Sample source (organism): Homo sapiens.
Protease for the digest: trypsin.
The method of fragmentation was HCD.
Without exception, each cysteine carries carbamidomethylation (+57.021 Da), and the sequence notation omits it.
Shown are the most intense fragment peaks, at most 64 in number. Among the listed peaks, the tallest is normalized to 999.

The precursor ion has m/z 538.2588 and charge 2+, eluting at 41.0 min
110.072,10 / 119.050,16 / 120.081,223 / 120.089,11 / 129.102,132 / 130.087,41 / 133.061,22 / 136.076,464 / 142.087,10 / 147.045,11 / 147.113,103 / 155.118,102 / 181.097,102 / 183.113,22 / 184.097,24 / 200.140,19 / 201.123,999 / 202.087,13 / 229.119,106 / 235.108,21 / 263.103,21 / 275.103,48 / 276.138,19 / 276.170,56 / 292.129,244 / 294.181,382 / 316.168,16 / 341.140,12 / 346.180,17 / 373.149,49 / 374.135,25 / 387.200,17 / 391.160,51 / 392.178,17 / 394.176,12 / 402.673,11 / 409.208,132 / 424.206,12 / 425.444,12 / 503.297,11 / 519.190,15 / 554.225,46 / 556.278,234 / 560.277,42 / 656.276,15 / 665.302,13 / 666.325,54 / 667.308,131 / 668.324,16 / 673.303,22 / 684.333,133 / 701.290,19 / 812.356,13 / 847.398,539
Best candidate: N(+0.98)IYQFDFK - 0.99
Modified residues: deamidation on N1
Chemical formula: C52H70N10O15
Theoretical neutral mass: 1074.5022 Da
Error: +0.8 ppm
From protein: Inositol polyphosphate-5-phosphatase A (INPP5A, Q14642)
Location: 116-123
Organism: Homo sapiens
Observed mass: 1074.503 Da
Assigned peaks: 120.081 is Imm-F | 129.102 is y1-H2O | 130.087 is y1-NH3 | 136.076 is Imm-Y | 147.113 is y1 | 201.123 is a2 | 229.119 is b2 | 235.108 is int(FD-CO) | 263.103 is int(FD) | 276.170 is y2-H2O | 292.129 is int(YQ) | 294.181 is y2 | 391.160 is int(QFD) | 392.178 is b3 | 409.208 is y3 | 424.206 is y6++ | 554.225 is int(YQFD) | 556.278 is y4 | 666.325 is y5-H2O | 667.308 is b5 | 684.333 is y5 | 847.398 is y6